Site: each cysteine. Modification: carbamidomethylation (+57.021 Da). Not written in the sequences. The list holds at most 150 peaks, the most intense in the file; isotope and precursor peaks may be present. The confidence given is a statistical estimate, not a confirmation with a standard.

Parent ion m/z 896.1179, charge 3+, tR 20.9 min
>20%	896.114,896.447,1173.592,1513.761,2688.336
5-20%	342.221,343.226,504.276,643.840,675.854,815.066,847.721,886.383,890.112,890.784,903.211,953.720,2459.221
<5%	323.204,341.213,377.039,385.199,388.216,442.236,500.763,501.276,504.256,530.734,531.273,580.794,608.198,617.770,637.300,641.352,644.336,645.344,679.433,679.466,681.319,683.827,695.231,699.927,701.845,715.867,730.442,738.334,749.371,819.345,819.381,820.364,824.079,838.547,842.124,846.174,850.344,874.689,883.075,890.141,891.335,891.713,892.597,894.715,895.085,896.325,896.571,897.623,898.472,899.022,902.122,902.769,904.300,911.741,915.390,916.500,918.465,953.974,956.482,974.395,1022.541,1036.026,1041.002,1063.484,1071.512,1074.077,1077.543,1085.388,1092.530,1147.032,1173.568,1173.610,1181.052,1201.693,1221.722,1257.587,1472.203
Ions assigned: y4 504.276 | y6 730.442 | y8 916.500 | y10 1173.592 | y11 2+ 643.840 | y20 2+ 1173.568 | y21 2459.221 | b3 341.213 | b9 1071.512 | b13 1513.761 | b3-H2O 323.204 | precursor-H2O 3+ 890.112 | precursor 3+ 896.114 | y11 2+ isotope 644.336 | precursor 3+ isotope 896.447
Best hit: QVIPTDCKESIELPCGELLETVR [90%]
Modifications: only the fixed ones | Molecular formula: C114H192N30O40S2 | Calculated mass: 2685.3354 Da | Protein: Beta sliding clamp (Amuc_0816, B2UQB4) | Position in protein: 245-267 | Protein's organism: Akkermansia muciniphila | Stretches of unproven order: Q1-V2, P4-E9, S10-E12, P14-C15, G16-E17, E20-R23

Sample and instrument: The sample analysed here came from Akkermansia muciniphila ATCC BAA-835. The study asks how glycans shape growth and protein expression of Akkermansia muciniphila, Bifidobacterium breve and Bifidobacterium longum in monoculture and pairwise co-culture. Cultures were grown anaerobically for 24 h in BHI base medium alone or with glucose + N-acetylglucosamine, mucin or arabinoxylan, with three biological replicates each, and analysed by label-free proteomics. Recorded for this sample: strain: ATCC BAA-835; treatment: monoculture; medium: BHI base medium; material: cell pellet; time: 24 h. Digestion protease: trypsin. Recorded on timsTOF Pro.